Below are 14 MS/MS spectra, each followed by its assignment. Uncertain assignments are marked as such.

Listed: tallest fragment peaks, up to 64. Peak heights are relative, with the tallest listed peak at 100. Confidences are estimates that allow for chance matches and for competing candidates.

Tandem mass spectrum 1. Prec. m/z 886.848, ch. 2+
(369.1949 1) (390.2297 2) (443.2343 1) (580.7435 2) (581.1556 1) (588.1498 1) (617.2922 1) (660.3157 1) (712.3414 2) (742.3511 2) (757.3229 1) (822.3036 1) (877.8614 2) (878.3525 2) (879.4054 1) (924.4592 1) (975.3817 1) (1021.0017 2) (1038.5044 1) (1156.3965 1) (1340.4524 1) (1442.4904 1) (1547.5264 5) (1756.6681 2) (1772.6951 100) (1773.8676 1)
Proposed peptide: LLC[Carbamidomethyl]TEC[Carbamidomethyl]YSNEC[Carbamidomethyl]SSK plus a sodium ion in place of a proton (+21.982 Da), site not determined
Assignment confidence: 0.40
Measured neutral mass: 1771.681 Da
Fragment ions:
369.19: b3-H2O
617.29: b5
878.35: p-NH3²⁺
1156.40: y9
1772.70: p

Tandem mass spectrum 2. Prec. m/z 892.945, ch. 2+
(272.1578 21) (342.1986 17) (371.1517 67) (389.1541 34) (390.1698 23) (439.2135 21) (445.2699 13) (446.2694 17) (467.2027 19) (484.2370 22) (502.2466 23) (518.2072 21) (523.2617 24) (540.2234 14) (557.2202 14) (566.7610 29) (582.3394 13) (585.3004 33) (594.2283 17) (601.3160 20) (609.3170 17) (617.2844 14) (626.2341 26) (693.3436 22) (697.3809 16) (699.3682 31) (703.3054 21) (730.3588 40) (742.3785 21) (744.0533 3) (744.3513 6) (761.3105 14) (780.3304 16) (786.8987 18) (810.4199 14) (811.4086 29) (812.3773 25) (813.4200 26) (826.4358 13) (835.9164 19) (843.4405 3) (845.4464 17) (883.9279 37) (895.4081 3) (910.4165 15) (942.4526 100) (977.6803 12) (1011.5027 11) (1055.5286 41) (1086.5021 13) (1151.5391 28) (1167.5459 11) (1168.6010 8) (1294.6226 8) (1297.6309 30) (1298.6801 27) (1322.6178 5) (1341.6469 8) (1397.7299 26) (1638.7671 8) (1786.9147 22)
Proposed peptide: DVSSVELLMNN[Deamidated]HQGIK
Assignment confidence: 0.60
Other contenders: DVSSVELLMN[Deamidated]NHQGIK - 0.35
Source protein: Spectrin beta chain, non-erythrocytic 1 (SPTBN1, Q01082)
Location: 1942-1957
Protein's organism: Homo sapiens
Measured neutral mass: 1783.875 Da
Fragment ions (first sequence):
342.20: int VEL
371.15: b4-H2O
445.27: y4
582.34: y5
617.28: b6
730.36: b7
742.38: y13²⁺
811.41: y7
826.44: y15-H2O²⁺
843.44: b8
883.93: p-H2O²⁺
942.45: y8
1055.53: y9
1168.60: y10
1322.62: b12-H2O
1638.77: b15

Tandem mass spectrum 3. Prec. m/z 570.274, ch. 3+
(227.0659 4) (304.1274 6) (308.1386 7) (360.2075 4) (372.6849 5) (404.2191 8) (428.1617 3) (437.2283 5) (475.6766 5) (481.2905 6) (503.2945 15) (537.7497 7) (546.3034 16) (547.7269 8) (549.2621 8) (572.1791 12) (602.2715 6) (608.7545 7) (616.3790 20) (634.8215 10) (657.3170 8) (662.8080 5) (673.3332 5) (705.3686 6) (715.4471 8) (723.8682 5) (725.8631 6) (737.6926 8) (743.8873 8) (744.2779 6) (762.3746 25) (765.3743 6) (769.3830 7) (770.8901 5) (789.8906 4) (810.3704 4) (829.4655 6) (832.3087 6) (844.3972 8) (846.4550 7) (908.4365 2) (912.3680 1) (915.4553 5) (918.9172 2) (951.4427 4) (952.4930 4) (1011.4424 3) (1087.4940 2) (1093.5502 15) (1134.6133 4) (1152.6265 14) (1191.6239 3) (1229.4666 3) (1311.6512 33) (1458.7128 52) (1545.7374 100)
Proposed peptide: YSFC[Carbamidomethyl]TD[Dehydrated]HTVLVQTR
Assignment confidence: 0.30
Other contenders: YSFC[Carbamidomethyl]T[Dehydrated]DHTVLVQTR - 0.30; YSFC[Carbamidomethyl]TDHT[Dehydrated]VLVQTR - 0.25
Source protein: Fibronectin (FN1, P02751)
Location: 398-411
Protein's organism: Homo sapiens
Measured neutral mass: 1707.800 Da
Fragment ions (first sequence):
503.29: y4
616.38: y5
715.45: y6
1311.65: y11
1458.71: y12
1545.74: y13

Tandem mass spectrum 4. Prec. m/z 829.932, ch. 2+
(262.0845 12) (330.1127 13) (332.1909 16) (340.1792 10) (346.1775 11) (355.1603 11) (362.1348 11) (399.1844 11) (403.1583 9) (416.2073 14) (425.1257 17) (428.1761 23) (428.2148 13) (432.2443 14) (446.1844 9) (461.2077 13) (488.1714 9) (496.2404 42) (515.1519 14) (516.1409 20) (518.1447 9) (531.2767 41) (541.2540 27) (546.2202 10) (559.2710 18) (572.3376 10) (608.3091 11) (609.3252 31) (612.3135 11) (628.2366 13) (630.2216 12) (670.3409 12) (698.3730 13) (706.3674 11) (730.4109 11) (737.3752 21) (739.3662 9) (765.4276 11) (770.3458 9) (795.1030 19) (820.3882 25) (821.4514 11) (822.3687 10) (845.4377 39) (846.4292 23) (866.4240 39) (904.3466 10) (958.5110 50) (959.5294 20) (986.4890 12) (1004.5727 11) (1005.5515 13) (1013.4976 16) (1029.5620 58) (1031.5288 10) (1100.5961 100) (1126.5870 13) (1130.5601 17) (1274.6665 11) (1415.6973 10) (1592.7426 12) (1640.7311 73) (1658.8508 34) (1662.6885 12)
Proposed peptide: SVSDGIAALDLNAVAN[Deamidated]K
Assignment confidence: 0.45
Other contenders: SVSDGIAALDLN[Deamidated]AVANK - 0.30
Measured neutral mass: 1657.849 Da
Fragment ions (first sequence):
428.18: b5-H2O
432.24: y4
446.18: b5
531.28: a6
541.25: b6-H2O
559.27: b6
730.41: y7
845.44: y8
958.51: y9
1029.56: y10
1100.60: y11
1658.85: p

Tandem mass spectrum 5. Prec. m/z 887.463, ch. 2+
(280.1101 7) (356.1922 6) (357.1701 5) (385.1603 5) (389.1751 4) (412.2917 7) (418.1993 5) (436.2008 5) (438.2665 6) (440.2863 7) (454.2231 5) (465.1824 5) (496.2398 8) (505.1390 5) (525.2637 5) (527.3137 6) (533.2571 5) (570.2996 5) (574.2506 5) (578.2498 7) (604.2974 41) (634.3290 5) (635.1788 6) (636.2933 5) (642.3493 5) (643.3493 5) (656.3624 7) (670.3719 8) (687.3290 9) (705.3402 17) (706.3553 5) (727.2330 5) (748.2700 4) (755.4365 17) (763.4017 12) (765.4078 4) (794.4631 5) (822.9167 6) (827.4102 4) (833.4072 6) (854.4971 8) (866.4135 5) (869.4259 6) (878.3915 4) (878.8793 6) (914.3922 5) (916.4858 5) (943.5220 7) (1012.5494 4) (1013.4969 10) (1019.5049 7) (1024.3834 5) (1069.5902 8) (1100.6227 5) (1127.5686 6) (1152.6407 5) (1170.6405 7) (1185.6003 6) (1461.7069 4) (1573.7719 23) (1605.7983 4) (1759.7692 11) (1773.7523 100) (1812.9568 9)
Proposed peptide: LAAAISEVVSQTPASTTQ
Assignment confidence: 0.99
Elemental formula: C75H128N20O29
Source protein: Calpastatin (CAST, P20810)
Location: 535-552
Protein's organism: Homo sapiens
Measured neutral mass: 1772.911 Da
Fragment ions:
412.29: a5
418.20: y4-H2O
436.20: y4
440.29: b5
527.31: b6
604.30: y6
656.36: b7
687.33: y7-H2O
705.34: y7
755.44: b8
833.41: y8
854.50: b9
1019.50: y10
1069.59: b11
1152.64: b12-H2O
1170.64: b12

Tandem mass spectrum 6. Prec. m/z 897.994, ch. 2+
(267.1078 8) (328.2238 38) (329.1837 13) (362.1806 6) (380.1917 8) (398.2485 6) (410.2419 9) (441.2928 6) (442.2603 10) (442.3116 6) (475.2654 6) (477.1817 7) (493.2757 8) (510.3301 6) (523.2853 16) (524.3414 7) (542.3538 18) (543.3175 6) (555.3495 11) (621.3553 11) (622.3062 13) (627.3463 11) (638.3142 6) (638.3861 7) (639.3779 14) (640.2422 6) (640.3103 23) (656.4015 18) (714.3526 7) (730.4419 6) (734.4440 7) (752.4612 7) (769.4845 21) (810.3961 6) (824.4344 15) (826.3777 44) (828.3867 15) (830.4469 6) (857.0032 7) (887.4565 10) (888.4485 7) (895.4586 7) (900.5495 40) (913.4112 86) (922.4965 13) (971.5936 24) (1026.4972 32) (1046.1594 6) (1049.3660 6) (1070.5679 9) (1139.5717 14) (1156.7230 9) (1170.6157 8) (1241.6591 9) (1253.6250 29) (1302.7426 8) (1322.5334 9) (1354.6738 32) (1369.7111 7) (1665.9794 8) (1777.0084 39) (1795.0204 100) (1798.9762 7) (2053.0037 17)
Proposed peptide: TILITNLLSGMDYNVK
Assignment confidence: 0.90
Elemental formula: C80H135N19O25S
Source protein: Collagen alpha-1(XIV) chain (COL14A1, Q05707)
Location: 883-898
Protein's organism: Homo sapiens
Measured neutral mass: 1793.973 Da
Fragment ions:
328.22: b3
329.18: int ITN
523.29: y4
524.34: b5-H2O
542.35: b5
638.31: y5
638.39: b6-H2O
639.38: b6-NH3
656.40: b6
752.46: b7-NH3
769.48: b7
826.38: y7
913.41: y8
1026.50: y9
1139.57: y10
1253.63: y11
1354.67: y12

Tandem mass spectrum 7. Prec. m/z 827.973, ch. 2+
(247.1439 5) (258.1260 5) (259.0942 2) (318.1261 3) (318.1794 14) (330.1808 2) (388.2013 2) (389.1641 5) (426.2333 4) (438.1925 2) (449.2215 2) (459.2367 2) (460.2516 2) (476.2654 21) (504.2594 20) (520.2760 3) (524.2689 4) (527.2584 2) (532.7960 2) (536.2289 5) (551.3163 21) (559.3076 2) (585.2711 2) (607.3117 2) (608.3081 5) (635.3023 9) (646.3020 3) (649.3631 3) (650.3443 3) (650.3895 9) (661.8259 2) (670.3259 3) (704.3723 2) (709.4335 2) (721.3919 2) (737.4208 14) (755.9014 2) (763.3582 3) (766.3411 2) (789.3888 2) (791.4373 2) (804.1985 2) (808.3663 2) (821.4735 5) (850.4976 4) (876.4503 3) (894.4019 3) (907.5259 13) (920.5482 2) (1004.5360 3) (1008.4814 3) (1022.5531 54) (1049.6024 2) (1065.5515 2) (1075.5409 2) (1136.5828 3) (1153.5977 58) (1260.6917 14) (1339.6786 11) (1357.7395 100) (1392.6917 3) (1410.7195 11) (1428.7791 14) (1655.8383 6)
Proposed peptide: IIAPPDQVIALTFEK
Assignment confidence: 0.70
Measured neutral mass: 1653.931 Da
Fragment ions:
524.27: y4
821.47: y7
920.55: y8
1260.69: y11
1357.74: y12
1428.78: y13

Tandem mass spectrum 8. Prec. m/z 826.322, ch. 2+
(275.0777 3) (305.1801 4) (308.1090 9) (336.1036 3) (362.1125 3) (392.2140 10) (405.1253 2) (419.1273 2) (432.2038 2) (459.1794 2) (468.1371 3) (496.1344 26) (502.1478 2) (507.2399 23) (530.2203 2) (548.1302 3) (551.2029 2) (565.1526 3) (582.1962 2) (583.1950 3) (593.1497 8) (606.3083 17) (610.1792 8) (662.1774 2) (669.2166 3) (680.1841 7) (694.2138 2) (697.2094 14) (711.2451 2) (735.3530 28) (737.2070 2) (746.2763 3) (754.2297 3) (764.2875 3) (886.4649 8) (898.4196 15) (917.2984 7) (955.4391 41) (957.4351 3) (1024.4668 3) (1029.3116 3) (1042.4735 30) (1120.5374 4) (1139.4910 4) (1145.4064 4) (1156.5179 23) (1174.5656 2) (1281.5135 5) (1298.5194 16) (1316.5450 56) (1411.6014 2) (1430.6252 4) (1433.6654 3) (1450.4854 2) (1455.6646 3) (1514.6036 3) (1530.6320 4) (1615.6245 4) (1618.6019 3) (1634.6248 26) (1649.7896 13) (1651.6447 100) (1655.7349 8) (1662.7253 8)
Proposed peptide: C[Cysteinyl]IC[Carbamidomethyl]NSGYEVDSTGK
Assignment confidence: 0.85
Elemental formula: C64H102N18O27S3
Source protein: Fibrillin-1 (FBN1, P35555)
Location: 748-761
Protein's organism: Homo sapiens
Measured neutral mass: 1650.629 Da
Fragment ions:
305.18: y3
308.11: a2
336.10: b2
362.11: int C[Carbamidomethyl]NS
392.21: y4
468.14: a3
496.13: b3
507.24: y5
593.15: b4-NH3
606.31: y6
610.18: b4
669.22: a5
680.18: b5-NH3
697.21: b5
735.35: y7
737.21: b6-NH3
754.23: b6
898.42: y8
917.30: b7
955.44: y9
1024.47: y10-H2O
1029.31: b8-NH3
1042.47: y10
1139.49: y11-NH3
1145.41: b9
1156.52: y11
1298.52: y12-H2O
1316.55: y12
1411.60: y13-H2O
1651.64: p

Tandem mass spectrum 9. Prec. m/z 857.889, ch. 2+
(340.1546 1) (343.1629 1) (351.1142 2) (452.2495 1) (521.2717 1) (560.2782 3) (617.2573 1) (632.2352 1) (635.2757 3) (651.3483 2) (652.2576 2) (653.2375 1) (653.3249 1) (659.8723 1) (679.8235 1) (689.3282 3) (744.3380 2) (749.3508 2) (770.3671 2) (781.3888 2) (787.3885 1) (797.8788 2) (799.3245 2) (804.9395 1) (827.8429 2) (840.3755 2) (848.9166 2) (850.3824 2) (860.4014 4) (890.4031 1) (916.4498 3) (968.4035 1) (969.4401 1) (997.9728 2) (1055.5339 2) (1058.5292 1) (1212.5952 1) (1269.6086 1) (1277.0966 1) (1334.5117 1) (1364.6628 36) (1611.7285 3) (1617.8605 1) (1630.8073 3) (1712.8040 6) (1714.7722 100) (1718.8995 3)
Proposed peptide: C[Cysteinyl]KPGFFNLESSNPR
Assignment confidence: 0.40
Measured neutral mass: 1713.763 Da
Fragment ions:
351.11: b2
560.28: y5
652.26: b5
689.33: y6
799.32: b6
916.45: y8
1364.66: y12
1714.77: p

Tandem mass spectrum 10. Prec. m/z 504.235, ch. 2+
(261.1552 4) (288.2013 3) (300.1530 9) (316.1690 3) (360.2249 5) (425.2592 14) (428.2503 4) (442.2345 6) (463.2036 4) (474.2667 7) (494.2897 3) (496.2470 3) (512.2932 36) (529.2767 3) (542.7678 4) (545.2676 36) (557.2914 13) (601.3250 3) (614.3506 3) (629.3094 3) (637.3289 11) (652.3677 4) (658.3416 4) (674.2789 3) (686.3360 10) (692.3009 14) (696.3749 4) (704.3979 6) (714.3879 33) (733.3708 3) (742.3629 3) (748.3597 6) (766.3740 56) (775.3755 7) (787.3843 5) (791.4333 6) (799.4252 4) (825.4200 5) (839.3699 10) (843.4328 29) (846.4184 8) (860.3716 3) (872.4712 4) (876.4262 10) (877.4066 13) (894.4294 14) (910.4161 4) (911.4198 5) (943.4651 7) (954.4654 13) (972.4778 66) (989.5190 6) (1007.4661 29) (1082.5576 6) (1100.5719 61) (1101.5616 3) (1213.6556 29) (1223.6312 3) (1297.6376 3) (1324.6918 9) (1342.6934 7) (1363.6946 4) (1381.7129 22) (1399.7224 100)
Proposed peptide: PAFM[Oxidation]PSEGR
Assignment confidence: 0.60
Measured neutral mass: 1006.455 Da
Fragment ions:
316.17: b3
463.20: b4
545.27: y5
692.30: y6
775.38: y7-CH4SO
839.37: y7
846.42: y8-CH4SO
910.42: y8
911.42: y8 isotope
1007.47: p

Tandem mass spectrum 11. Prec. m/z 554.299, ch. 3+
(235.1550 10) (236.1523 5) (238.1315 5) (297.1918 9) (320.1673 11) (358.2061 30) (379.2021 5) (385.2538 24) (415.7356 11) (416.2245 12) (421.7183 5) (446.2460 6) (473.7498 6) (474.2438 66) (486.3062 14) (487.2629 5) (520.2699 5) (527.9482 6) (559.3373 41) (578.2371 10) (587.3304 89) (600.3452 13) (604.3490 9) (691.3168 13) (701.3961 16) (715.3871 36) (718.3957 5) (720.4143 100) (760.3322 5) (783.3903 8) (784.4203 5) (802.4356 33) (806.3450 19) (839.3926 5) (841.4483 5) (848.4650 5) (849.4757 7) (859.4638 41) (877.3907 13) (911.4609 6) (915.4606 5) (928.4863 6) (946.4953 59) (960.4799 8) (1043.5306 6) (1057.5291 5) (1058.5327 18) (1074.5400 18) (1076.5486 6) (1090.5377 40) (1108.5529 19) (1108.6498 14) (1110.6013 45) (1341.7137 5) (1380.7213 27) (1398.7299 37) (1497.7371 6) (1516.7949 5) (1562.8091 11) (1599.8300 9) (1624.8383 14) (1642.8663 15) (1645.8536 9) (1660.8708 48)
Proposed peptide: [Delta:H(2)C(2)]-VHGPGIQSGTTNKPNK
Assignment confidence: 0.90
Source protein: Filamin-A (FLNA, P21333)
Location: 1360-1375
Protein's organism: Homo sapiens
Measured neutral mass: 1659.875 Da
Fragment ions:
235.16: a2
320.17: b3
358.21: y3
421.72: b9-NH3²⁺
473.75: y9²⁺
474.24: b5
486.31: y4
559.34: a6
587.33: b6
600.35: y5
701.40: y6
715.39: b7
784.42: b8-H2O
859.46: y8
928.49: y9-H2O
946.50: y9
960.48: b10
1043.53: b11-H2O
1057.53: y10-NH3
1074.54: y10
1341.71: y13
1380.72: y14-H2O
1398.73: y14
1497.74: b15-NH3
1660.87: p

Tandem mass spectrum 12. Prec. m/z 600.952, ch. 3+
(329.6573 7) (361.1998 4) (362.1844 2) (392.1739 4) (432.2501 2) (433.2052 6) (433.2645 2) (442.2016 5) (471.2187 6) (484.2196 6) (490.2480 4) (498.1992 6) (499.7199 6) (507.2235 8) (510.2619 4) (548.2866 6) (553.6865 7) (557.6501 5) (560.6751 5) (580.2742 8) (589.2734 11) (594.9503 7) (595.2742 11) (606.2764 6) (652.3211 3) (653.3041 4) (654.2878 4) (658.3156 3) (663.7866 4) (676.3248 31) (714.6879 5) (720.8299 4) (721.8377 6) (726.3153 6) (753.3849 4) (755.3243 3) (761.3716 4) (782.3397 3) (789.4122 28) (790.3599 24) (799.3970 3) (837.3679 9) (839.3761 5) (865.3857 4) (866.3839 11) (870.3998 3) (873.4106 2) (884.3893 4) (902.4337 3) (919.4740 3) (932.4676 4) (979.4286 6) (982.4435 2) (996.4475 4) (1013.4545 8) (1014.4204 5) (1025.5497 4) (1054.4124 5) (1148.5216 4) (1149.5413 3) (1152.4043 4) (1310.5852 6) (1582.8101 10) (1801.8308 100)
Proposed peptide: QLHEYE[Dehydrated]TELEDERK
Assignment confidence: 0.50
Other contenders: QLHEYET[Dehydrated]ELEDERK - 0.30
Measured neutral mass: 1799.834 Da
Fragment ions (first sequence):
329.66: y5-H2O²⁺
361.20: b3-H2O
362.18: b3-NH3
432.25: y3
442.20: b7²⁺
490.25: b4-H2O
498.20: b8-NH3²⁺
510.26: y8²⁺
594.95: p-H2O³⁺
595.27: p-NH3³⁺
653.30: b5-H2O
654.29: b5-NH3
658.32: y5-H2O
676.32: y5
782.34: b6
789.41: y6
865.39: b7-H2O
866.38: b7-NH3

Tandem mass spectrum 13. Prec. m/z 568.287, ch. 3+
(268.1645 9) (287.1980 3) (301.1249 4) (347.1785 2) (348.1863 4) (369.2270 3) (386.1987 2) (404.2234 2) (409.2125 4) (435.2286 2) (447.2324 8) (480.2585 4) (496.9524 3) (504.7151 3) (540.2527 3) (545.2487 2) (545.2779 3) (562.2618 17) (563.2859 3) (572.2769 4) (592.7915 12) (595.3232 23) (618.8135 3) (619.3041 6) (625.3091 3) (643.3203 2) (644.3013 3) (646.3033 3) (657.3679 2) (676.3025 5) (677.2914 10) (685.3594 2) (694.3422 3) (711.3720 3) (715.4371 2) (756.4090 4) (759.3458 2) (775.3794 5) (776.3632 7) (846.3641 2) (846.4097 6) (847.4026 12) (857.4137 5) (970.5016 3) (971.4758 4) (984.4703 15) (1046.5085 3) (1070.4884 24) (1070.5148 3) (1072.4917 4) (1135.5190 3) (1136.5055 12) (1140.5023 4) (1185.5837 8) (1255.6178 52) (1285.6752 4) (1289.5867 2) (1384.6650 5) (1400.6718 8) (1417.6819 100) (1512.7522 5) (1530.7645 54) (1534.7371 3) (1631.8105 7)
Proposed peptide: ATLYALSHAVNN[Deamidated]YHK
Assignment confidence: 0.95
Elemental formula: C77H115N21O23
Source protein: Apolipoprotein B-100 (APOB, P04114)
Location: 440-454
Protein's organism: Homo sapiens
Measured neutral mass: 1701.839 Da
Fragment ions:
268.16: b3-H2O
447.23: y3
562.26: y4
618.81: y11-H2O²⁺
619.30: y11-NH3²⁺
676.30: y5
775.38: y6
846.41: y7
1070.49: y9
1400.67: y12-NH3
1417.68: y12
1512.75: y13-H2O
1530.76: y13
1631.81: y14

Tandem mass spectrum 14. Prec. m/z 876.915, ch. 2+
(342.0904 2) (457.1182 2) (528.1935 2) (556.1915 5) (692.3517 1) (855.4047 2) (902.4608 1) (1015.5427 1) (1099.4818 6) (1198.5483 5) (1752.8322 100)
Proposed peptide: SELEEQLTPVAEETR, carrying a sodium ion in place of a proton (+21.982 Da) at an undetermined site
Assignment confidence: 0.40
Measured neutral mass: 1751.815 Da
Fragment ions:
692.35: y12-H2O²⁺
902.46: y8
1015.54: y9
1752.83: p

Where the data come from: Species of origin: Homo sapiens. The study examines how metabolic syndrome relates to restenosis after stenting in peripheral arterial disease, profiling the proteome and lysine 2-hydroxyisobutyrylation (Khib) in human femoral artery tissue. Whole-proteome and Khib-modified peptide analyses were performed on restenotic vessels from patients with and without metabolic syndrome. Cleavage enzyme: trypsin. Tandem mass spectra were obtained on timsTOF Pro. Charge deconvolution was applied to those fragments whose charge was readable.